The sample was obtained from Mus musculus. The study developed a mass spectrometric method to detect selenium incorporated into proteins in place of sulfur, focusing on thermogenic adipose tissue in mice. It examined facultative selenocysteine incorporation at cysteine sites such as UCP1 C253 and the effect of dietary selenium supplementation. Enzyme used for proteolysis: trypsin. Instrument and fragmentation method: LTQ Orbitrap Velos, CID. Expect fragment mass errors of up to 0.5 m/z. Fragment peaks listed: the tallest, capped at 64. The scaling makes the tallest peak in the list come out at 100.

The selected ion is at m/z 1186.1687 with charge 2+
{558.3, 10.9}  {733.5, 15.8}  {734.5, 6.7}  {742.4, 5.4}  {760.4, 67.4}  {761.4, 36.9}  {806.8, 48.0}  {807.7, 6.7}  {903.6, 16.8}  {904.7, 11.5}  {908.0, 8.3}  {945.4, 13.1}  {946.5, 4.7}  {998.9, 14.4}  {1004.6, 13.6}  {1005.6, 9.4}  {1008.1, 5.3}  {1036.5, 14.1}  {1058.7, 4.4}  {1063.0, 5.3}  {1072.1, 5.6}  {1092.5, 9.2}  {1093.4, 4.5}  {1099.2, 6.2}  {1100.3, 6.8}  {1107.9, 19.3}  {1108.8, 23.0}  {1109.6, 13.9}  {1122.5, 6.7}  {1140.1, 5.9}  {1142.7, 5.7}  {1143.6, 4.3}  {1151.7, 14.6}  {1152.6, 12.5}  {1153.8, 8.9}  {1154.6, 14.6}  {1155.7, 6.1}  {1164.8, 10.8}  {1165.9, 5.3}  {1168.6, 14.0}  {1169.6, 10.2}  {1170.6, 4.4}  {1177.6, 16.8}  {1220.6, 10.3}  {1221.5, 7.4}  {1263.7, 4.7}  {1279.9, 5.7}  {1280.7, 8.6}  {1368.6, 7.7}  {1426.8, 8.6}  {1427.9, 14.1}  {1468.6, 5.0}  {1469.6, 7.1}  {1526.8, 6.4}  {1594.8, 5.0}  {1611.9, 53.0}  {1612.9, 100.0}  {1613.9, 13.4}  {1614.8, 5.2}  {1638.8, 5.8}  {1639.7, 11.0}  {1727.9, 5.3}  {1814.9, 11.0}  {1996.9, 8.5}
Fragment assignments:
733.5 → y2 +K[TMT6plex]K[TMT6plex]
903.6 → y4 +GI
1004.6 → y5 +T
1151.7 → y6 +F
1279.9 → y7 +Q
1426.8 → y8 +F
1611.9 → y10 +GQ
806.8 → y10(2+)
908.0 → y12(2+) +SD
1036.5 → y15(2+) +GAE
558.3 → b4
760.4 → b6 +SD
945.4 → b8 +GQ
1092.5 → b9 +F
1220.6 → b10 +Q
1468.6 → b12 +FT
1638.8 → b14 +GI
1594.8 → y10-NH3
1996.9 → y14-NH3
742.4 → b6-H2O
734.5 → y2+i
761.4 → b6+i
904.7 → y4+i
946.5 → b8+i
1005.6 → y5+i
1093.4 → b9+i
1152.6 → y6+i
1221.5 → b10+i
Best candidate: [TMT6plex]-AGAESDGQFQFTGIK[TMT6plex]K[TMT6plex]
P(correct): 99%
PTMs: a TMT 6/10/11-plex tag on the N-terminus, a TMT 6/10/11-plex tag on K15 and a TMT 6/10/11-plex tag on K16 | Formula: C98[13C]12H174N23[15N]3O31 | Calculated mass: 2370.3152 Da | Precursor mass error: +3.2 ppm | Bonds covered: 9 of 15 | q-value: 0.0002 | Protein match: ATP synthase F(0) complex subunit k, mitochondrial (Atp5mk, Q78IK2) | Neutral mass: 2370.323 Da